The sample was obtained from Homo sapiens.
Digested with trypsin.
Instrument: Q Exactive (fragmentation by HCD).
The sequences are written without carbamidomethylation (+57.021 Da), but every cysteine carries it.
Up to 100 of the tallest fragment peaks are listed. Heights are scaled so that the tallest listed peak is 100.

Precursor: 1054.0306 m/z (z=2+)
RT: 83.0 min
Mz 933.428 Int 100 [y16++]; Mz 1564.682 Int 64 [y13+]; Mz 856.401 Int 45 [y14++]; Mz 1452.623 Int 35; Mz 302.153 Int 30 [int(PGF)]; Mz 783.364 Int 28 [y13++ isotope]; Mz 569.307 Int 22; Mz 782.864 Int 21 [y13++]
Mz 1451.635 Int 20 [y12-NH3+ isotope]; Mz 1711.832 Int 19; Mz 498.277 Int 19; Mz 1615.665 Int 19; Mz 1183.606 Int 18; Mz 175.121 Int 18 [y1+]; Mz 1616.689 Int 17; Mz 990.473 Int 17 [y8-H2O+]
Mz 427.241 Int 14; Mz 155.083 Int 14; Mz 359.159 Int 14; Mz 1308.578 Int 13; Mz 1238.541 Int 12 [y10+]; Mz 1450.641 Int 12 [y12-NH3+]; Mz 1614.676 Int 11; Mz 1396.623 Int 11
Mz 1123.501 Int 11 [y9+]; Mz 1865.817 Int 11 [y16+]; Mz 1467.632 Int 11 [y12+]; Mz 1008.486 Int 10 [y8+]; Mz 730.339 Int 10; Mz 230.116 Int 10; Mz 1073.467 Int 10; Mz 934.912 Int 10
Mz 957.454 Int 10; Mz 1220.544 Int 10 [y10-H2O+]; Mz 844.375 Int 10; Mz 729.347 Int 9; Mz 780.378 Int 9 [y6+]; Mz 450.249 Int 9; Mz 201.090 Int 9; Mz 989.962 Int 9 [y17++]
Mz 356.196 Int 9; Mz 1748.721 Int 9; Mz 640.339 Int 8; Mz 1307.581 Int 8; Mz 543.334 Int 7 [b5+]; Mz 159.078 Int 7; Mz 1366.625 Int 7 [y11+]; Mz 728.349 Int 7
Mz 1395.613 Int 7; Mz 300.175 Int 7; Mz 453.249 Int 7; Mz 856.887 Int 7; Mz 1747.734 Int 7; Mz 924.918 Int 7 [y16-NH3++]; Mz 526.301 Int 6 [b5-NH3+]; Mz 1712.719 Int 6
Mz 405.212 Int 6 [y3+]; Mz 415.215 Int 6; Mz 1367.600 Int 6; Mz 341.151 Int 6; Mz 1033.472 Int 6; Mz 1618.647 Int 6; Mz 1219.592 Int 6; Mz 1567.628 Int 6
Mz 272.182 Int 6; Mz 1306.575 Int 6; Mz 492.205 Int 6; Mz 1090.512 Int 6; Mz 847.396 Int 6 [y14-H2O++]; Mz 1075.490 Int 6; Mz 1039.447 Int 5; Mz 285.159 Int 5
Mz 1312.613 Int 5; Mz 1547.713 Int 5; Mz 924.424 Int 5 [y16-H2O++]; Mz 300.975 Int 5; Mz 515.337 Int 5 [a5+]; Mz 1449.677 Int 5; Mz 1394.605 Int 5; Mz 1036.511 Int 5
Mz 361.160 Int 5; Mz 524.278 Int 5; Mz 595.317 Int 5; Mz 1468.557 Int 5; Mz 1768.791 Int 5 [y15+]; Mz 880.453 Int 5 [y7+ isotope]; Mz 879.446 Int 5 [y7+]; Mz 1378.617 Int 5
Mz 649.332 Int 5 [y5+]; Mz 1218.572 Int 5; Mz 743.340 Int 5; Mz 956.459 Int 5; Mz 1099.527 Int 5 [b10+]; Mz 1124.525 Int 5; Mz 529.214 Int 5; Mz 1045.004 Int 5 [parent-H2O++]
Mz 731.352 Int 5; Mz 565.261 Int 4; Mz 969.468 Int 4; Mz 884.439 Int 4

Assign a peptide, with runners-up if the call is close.
KLPGFPTQDDEVMMLTER
ID confidence: very high
Runners-up: none found

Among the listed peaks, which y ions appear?
y1, y3, y5, y6, y7, y8, y9, y10, y11, y12, y13, y14, y15, y16 and y17.

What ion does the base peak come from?
The identity of the m/z 933.428 peak is y16++: the last 16 residues (PGFPTQDDEVMMLTER), charge 2+.

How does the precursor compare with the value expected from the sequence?
The error is +16.2 ppm, given a calculated m/z of 1054.0136.